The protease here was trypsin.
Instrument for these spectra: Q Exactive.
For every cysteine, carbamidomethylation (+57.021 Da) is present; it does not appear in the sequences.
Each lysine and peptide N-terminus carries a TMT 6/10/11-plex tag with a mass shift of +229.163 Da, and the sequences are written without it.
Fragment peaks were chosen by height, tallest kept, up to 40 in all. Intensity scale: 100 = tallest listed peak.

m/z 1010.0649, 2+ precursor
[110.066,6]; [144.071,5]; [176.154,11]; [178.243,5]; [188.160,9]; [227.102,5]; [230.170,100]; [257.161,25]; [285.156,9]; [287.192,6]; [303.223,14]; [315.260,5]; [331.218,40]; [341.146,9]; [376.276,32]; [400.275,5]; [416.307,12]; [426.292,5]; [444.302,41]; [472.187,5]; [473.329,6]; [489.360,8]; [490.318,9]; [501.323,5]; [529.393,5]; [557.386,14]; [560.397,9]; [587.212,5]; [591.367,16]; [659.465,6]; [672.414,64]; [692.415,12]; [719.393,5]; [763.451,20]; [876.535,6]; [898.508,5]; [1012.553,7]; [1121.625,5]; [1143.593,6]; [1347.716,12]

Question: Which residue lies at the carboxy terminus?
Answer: K, that is, lysine.

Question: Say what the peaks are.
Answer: y1 = 376.276, y2 = 490.318, y3 = 591.367, y4 = 692.415, y5 = 763.451, y6 = 876.535, y8 = 1121.625, y10 = 1347.716, b1 = 331.218, b2 = 444.302, b3 = 557.386, b4 = 672.414, b6 = 898.508, b7 = 1012.553, b8 = 1143.593, b2-H2O = 426.292, a1 = 303.223, a2 = 416.307, a3 = 529.393, int. PE = 227.102, int. PEN = 341.146, int. PENM = 472.187, tag ion = 230.170

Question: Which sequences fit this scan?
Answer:
* TLIDPENMLATTNK (prob. 0.99)

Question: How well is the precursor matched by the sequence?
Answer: The error is +1.4 ppm, given a calculated m/z of 1010.0635.

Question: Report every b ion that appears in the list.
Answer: b1, b2, b3, b4, b6, b7 and b8.

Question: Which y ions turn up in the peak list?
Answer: y1, y2, y3, y4, y5, y6, y8 and y10.